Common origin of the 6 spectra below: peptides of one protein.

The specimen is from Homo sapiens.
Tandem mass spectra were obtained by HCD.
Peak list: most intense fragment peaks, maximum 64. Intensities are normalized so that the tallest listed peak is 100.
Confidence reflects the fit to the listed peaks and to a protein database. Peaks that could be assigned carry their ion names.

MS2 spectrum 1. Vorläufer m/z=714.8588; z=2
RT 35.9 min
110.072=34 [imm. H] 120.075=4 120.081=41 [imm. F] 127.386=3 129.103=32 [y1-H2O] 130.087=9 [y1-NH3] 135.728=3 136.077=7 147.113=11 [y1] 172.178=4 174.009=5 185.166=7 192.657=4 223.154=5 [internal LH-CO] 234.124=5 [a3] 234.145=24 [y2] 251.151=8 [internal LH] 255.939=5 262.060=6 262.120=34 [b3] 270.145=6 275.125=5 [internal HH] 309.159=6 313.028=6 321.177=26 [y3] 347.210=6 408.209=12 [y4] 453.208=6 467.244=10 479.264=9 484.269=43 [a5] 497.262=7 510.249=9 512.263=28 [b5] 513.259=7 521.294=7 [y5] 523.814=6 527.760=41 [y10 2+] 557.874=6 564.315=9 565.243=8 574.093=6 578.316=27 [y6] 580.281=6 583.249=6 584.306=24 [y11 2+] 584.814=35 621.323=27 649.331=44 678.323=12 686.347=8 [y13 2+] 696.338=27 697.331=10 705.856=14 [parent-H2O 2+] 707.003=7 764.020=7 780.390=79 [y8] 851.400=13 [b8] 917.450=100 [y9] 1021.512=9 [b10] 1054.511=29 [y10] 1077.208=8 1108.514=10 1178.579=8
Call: GGFLHHMAGLSSSK
Probability: 99%
Could also be: nothing close

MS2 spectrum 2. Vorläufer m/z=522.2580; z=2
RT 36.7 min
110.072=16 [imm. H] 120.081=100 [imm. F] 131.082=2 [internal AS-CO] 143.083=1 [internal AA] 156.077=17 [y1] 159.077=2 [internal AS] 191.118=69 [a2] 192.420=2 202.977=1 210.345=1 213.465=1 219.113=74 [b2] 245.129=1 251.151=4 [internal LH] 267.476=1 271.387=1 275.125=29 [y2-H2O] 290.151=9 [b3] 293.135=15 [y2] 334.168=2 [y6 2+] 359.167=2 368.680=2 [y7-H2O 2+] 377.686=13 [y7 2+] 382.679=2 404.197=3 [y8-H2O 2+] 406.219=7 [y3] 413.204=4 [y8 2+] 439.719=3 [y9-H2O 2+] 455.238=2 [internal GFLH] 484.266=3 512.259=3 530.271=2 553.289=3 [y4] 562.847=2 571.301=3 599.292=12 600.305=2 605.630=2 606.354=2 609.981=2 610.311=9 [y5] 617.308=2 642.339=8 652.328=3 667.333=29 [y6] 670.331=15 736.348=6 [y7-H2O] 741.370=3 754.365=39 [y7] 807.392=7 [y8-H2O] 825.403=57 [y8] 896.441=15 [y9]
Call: FAASGGFLHH
Probability: 99%
Could also be: nothing close

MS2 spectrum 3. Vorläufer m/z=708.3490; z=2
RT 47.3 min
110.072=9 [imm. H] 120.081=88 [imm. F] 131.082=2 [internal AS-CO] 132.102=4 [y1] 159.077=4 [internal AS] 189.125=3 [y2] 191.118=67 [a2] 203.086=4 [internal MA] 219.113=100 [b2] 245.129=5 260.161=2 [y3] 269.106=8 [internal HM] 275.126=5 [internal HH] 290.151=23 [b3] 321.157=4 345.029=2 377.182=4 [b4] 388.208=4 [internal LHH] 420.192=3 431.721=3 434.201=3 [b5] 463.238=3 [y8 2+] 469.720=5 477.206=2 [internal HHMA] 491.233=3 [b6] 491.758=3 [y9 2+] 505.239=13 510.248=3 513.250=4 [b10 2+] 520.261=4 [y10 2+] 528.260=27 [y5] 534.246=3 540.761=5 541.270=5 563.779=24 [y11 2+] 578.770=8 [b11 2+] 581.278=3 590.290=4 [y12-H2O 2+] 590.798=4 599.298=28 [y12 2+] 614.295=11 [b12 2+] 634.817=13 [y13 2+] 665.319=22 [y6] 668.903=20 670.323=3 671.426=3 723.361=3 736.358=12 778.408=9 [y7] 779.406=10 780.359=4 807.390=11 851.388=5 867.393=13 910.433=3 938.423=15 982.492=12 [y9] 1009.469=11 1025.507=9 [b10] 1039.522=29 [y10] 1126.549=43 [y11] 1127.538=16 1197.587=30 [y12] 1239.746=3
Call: FAASGGFLHHMAGL
Probability: 99%
Could also be: nothing close

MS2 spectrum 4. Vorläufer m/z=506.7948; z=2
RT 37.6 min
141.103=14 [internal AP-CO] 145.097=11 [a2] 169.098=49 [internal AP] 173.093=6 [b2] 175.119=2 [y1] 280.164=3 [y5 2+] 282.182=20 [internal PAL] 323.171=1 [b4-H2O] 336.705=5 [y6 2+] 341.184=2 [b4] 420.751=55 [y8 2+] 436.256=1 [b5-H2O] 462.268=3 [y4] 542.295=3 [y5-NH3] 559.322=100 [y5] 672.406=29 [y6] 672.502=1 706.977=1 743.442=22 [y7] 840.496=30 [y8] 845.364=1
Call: TAPALPSSIR
Probability: 99%
Could also be: nothing close

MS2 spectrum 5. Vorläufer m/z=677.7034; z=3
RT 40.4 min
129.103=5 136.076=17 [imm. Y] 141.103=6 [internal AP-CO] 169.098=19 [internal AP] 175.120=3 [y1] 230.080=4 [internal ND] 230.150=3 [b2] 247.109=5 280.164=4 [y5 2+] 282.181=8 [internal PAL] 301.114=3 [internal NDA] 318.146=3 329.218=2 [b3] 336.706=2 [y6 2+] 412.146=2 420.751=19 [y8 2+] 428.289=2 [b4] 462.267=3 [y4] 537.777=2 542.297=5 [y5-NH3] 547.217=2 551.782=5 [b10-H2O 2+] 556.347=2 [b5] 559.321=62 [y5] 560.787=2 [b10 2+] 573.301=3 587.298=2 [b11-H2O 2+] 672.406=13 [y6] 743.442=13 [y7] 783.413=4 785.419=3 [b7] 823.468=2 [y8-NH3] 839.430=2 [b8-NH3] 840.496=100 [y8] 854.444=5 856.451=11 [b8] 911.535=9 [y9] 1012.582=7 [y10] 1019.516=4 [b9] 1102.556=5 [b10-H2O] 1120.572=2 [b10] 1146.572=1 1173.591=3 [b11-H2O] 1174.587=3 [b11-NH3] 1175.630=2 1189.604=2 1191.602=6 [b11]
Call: TKVVQNDAYTAPALPSSIR
Probability: 98%
Could also be: nothing close

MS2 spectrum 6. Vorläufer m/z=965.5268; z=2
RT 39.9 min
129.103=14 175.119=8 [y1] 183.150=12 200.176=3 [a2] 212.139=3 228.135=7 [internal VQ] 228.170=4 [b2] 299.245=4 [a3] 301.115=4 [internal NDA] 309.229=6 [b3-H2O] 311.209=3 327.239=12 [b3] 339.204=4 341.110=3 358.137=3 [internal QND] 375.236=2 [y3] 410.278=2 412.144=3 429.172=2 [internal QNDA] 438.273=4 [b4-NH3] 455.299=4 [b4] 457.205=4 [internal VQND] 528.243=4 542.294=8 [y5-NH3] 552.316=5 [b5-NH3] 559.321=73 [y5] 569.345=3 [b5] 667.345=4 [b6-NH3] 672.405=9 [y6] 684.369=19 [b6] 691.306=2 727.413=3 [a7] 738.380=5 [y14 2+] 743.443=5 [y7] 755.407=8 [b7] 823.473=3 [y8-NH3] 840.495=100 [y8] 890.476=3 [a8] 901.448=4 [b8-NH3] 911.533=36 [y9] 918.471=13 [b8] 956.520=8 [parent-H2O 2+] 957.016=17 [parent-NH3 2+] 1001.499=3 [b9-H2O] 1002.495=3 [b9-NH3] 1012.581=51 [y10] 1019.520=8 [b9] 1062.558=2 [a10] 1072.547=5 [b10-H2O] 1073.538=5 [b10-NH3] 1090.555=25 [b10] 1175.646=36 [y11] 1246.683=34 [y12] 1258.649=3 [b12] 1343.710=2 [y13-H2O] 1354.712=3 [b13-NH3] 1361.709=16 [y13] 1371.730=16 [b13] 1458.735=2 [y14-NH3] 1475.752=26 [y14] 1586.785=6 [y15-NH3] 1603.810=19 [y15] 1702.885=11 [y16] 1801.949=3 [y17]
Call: KVVQNDAYTAPALPSSIR
Probability: 99%
Could also be: nothing close

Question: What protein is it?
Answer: Polymerase delta-interacting protein 3 (POLDIP3, Q9BY77).

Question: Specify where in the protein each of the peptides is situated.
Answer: FAASGGFLHH (201-210), FAASGGFLHHMAGL (201-214), GGFLHHMAGLSSSK (205-218), TKVVQNDAYTAPALPSSIR (228-246), KVVQNDAYTAPALPSSIR (229-246), TAPALPSSIR (237-246).

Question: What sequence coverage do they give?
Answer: 37 of 421 residues (9%).